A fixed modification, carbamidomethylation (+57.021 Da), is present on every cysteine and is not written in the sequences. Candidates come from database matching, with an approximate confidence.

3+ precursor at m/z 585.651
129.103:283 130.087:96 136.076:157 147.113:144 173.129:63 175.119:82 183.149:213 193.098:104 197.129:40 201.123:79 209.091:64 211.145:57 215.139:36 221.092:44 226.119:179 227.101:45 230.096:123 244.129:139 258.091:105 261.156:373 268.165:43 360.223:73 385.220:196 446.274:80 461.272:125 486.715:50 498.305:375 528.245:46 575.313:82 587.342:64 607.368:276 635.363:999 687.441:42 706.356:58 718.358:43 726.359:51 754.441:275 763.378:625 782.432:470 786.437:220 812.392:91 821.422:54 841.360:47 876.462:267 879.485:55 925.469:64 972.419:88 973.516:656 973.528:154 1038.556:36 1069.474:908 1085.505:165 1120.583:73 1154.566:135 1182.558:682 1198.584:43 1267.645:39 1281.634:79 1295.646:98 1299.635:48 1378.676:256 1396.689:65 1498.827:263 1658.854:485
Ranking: {"RIDLHFPLGMEVTAR": "99%"}
Chemical formula: C78H127N23O21S; Share of listed intensity explained: 40%; Protein's organism: Verticillium dahliae; Precursor neutral mass: 1753.931 Da; Order taken from the database: R1-D3, V12-A14
Fragment ions:
175.12  y1
446.27  y4
575.31  y5
706.36  y6
763.38  y7
876.46  y8
973.52  y9
1120.58  y10
385.22  b3
498.31  b4
635.36  b5
782.43  b6
879.49  b7
607.37  a5
754.44  a6
268.17  int PLG

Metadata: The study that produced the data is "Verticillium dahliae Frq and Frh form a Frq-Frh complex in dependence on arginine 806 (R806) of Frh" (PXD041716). Species: Verticillium dahliae JR2. Recorded for this sample: strain: JR2; material: mycelium; medium: simulated xylem medium; time: 2 days; extract: GFP pull-down eluate. The proteins underwent trypsin digestion. Instrument | Q Exactive HF. The peak lists were processed by MaxQuant, which moves fragments of known charge to their 1+ m/z.